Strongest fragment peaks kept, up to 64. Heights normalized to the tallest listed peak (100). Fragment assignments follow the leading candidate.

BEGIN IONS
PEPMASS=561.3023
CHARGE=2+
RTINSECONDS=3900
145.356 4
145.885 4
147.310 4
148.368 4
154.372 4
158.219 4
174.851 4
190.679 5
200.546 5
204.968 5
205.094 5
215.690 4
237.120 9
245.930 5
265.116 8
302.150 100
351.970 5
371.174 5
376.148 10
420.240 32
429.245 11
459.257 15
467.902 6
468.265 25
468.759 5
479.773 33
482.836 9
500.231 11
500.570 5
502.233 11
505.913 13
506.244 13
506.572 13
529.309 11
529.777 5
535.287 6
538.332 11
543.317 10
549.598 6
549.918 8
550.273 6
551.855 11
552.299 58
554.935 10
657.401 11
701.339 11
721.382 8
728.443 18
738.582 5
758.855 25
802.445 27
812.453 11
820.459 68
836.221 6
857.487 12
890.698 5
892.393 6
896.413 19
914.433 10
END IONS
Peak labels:
205.094 → y1 +W
302.150 → y2 +P
529.309 → y4 +KV
657.401 → y5 +K
728.443 → y6 +A
857.487 → y7 +E
429.245 → y7++
479.773 → y8++ +T
265.116 → b2 +YT
721.382 → b6
820.459 → b7 +V
459.257 → b8++ +P
420.240 → y7-H2O++
376.148 → b3-H2O
802.445 → b7-H2O
237.120 → a2
552.299 → precursor-H2O++
Best match: YTEAKKVPW (firm, 99%)
Chemical formula: C54H80N12O14
Precursor error: -1.5 ppm
Explained intensity: 56%
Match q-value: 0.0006
Residues whose order the peaks leave open: none

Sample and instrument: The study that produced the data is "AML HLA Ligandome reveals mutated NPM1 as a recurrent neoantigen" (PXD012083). Sample species: Homo sapiens. Experimental condition: material: peripheral blood mononuclear cells; clinical group: acute myeloid leukemia; extract: HLA-bound peptides (immunoprecipitation). The analysis was done without digesting the sample with a protease. The experiment used CID for fragmentation.